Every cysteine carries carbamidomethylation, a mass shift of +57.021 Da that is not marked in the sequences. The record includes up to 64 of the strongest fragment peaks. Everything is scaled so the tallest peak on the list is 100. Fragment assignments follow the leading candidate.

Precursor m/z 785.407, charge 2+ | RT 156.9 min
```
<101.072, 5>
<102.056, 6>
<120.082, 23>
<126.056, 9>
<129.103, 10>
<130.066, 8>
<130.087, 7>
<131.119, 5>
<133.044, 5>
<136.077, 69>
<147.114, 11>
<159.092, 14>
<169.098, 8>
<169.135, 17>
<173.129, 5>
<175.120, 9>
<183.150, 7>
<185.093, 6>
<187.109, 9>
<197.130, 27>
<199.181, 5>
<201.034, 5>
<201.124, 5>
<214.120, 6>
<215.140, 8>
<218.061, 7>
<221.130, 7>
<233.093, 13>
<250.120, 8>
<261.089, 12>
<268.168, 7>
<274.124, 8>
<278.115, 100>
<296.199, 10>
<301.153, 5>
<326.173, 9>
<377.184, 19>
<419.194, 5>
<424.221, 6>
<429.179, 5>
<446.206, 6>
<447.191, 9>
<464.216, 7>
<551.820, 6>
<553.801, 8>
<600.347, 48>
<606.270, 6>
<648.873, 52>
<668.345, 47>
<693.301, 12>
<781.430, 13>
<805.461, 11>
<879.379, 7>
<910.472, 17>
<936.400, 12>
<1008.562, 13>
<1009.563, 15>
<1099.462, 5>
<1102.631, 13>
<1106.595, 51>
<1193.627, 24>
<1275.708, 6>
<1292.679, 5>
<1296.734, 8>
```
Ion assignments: y1 +K (147.114), y4 +GGY (424.221), y6 +PF (668.345), y7 +L (781.430), y8 +E (910.472), y10 +PV (1106.595), y10++ (553.801), y11 +S (1193.627), b2 +YN (278.115), b3 +V (377.184), b4 +S (464.216), y1-H2O (129.103), y1-NH3 (130.087), b2-NH3 (261.089), b4-H2O (446.206), b4-NH3 (447.191), a2 (250.120), internal-VS-H2O (169.098), internal-PV-CO (169.135), internal-SP (185.093), internal-VS (187.109), internal-PV (197.130), internal-NV (214.120), internal-NVS (301.153), internal-PVE (326.173), imm(E) (102.056), imm(F) (120.082), imm(Y) (136.077)
Peptide call: YNVSPVELPFGGYK (99%)
Elemental formula: C75H108N16O21 | Intensity explained: 59% | Bonds covered: 8 of 13 | Species: Homo sapiens | Residues the ladder does not order: Y1-N2, P5-V6, P9-F10, G11-Y13

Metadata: Sample source (organism): Homo sapiens. The fragmentation method was HCD.